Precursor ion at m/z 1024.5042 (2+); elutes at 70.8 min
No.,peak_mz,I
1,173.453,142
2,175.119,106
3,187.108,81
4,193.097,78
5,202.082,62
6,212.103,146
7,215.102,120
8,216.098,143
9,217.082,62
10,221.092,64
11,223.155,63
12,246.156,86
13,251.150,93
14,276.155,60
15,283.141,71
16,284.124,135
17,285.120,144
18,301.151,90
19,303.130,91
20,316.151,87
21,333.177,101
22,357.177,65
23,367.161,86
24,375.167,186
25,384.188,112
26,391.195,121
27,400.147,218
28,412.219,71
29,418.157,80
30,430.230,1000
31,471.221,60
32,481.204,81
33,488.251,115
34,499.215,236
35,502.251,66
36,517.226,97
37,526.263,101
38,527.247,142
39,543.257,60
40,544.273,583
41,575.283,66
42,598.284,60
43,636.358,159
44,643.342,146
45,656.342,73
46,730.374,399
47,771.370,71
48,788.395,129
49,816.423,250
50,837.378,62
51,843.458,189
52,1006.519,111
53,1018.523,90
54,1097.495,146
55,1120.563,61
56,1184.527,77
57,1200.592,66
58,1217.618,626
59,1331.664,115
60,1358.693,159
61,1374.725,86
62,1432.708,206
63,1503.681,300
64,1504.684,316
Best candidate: VDTNSVTNPNYLSVNPGEK 0.99
Modifications: none
Elemental formula: C87H138N24O33
From protein: Autotransporter beta-domain protein (HMPREF0397_0488, D5RBA3)
Organism: Fusobacterium nucleatum
Identified fragments: a2 (187.108), internal NS (202.082), internal NP (212.103), b2 (215.102), internal TN (216.098), internal DT (217.082), y2 (276.155), internal NSV-H2O (283.141), internal PGE (284.124), internal TNS-H2O (285.120), internal NSV (301.151), internal TNS (303.130), b3 (316.151), y3 (333.177), internal PNY (375.167), internal NYL (391.195), y4-H2O (412.219), internal DTNS (418.157), y4 (430.230), internal PNYL (488.251), b5-H2O (499.215), b5 (517.226), y5-H2O (526.263), y5-NH3 (527.247), y5 (544.273), internal PNYLS (575.283), b6-H2O (598.284), y6 (643.342), y7 (730.374), y8 (843.458), y9 (1006.519), y10 (1120.563), y11-NH3 (1200.592), y11 (1217.618), y12 (1331.664), y13 (1432.708)

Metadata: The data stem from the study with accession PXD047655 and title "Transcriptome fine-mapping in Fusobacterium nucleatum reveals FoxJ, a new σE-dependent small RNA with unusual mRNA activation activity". Organism: Fusobacterium nucleatum subsp. nucleatum ATCC 23726. The sample was digested using trypsin. Tandem mass spectra were obtained on Orbitrap Fusion by means of HCD fragmentation.